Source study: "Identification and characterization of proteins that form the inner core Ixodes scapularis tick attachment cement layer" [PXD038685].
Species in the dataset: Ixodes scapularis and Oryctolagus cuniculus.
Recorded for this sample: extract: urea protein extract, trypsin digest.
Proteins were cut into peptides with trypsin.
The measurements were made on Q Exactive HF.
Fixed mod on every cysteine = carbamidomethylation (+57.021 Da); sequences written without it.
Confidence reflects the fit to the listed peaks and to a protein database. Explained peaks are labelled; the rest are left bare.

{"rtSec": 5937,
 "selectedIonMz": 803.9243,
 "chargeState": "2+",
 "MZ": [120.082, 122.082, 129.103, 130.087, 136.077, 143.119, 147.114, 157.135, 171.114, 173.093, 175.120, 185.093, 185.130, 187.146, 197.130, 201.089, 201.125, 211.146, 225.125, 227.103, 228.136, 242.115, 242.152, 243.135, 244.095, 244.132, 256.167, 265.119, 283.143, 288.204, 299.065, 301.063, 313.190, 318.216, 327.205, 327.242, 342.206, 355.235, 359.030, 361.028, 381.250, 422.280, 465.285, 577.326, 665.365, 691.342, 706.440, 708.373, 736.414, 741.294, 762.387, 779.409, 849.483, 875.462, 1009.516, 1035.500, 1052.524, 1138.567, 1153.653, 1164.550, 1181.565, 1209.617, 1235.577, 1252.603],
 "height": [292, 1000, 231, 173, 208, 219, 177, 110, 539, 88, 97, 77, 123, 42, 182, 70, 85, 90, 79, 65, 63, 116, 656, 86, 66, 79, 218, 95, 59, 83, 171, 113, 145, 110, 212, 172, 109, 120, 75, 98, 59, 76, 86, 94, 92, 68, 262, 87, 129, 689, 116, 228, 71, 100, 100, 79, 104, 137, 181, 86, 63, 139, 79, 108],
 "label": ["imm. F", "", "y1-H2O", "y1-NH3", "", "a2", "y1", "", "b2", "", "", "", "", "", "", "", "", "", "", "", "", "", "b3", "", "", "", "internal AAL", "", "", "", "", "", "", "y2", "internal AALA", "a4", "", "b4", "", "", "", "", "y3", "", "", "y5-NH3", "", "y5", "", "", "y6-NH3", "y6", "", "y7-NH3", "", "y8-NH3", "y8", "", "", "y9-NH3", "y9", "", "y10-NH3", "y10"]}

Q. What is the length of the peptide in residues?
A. Peptide length = 14 residues.

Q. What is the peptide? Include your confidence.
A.
1) VAALAECIANEFK(+43.01)K: 90%

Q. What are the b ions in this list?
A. b2, b3 and b4.

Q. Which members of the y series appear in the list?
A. y1, y2, y3, y5, y6, y8, y9 and y10.